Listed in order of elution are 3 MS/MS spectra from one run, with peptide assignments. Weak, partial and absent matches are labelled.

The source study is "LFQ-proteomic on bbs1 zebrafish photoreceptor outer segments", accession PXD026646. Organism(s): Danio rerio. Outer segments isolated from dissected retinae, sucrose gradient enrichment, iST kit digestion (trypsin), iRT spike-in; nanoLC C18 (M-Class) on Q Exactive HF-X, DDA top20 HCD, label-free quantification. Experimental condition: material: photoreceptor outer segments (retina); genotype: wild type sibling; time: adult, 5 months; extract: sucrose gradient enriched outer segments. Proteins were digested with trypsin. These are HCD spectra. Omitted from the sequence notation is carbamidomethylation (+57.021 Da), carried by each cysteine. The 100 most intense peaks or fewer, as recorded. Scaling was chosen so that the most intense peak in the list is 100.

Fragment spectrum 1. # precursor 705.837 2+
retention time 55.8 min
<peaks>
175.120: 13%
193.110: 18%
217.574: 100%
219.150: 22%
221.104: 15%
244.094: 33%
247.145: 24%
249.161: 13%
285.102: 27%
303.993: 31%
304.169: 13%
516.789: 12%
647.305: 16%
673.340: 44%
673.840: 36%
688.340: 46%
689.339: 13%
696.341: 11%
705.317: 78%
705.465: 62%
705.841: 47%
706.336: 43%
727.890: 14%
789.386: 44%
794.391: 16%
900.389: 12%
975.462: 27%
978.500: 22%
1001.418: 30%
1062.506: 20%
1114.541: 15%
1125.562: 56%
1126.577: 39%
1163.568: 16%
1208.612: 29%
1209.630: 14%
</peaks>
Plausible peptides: {"HM[Oxidation]FAIFNTEQR via the M+1 peak": "99%"}
Cleavages seen: 5 of 10
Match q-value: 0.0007
Taxon: Danio rerio
Residues whose order the peaks leave open: H1-M2, A4-I5, N7-Q10
What each peak is: 175.12 y1, 221.10 b2-CH4SO, 285.10 b2, 647.31 y5, 673.34 parent-CH4SO 2+, 673.84 parent-CH4SO 2+ isotope, 696.34 parent-H2O 2+, 794.39 y6, 978.50 y8, 1125.56 y9, 1208.61 y10-CH4SO

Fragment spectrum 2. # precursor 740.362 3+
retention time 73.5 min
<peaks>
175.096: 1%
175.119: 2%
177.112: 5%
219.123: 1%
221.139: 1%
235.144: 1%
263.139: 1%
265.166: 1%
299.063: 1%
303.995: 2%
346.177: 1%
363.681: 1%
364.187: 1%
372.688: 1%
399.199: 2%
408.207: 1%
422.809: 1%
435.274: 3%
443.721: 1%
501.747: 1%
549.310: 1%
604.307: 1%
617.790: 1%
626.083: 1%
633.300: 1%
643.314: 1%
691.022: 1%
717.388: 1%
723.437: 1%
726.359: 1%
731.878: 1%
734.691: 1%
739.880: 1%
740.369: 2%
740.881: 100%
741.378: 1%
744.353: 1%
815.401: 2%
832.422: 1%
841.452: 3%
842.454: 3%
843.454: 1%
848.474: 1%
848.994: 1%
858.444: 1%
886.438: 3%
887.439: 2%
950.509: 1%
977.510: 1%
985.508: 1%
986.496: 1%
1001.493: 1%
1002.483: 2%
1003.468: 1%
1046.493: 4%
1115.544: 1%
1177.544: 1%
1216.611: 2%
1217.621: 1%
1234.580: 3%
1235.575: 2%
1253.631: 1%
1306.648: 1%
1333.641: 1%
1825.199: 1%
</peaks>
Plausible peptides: {"RGTGGVDTAAVGD[Dehydrated]TFDISNLDR": "50%", "RGTGGVDTAAVGDT[Dehydrated]FDISNLDR": "35%"}
The doubt is over which residue is modified.
What each peak is (best match): 175.12 y1, 363.68 b8-H2O 2+, 372.69 b8 2+, 399.20 b9-H2O 2+, 408.21 b9 2+, 443.72 b10 2+, 604.31 y5, 617.79 y11 2+, 643.31 b7, 717.39 y6, 726.36 b8-H2O, 734.69 parent-NH3 3+, 744.35 b8, 815.40 b9, 832.42 y7, 858.44 a10, 886.44 b10, 887.44 b10 isotope, 985.51 b11, 1003.47 y20 2+, 1177.54 y10, 1234.58 y11, 1235.58 y11 isotope, 1333.64 y12

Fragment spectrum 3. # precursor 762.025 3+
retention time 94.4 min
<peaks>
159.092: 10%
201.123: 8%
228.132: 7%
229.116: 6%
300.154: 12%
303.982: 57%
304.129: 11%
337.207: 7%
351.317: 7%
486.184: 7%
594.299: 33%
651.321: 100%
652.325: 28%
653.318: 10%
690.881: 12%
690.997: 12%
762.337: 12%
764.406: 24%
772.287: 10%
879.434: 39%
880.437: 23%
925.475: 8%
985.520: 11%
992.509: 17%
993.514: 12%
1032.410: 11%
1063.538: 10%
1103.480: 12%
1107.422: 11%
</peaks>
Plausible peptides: {"STPDGSENGDFLALDLGGTNFR via the M+1 peak": "85%"}
Cleavages seen: 7 of 21
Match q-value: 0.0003
Taxon: Danio rerio
Residues whose order the peaks leave open: S1-F11, G18-R22
What each peak is: 228.13 internal LGG, 300.15 internal ALD, 486.18 internal PDGSE, 594.30 y5, 651.32 y6, 652.33 y6 isotope, 764.41 y7, 879.43 y8, 880.44 y8 isotope, 992.51 y9, 993.51 y9 isotope, 1063.54 y10, 1107.42 b11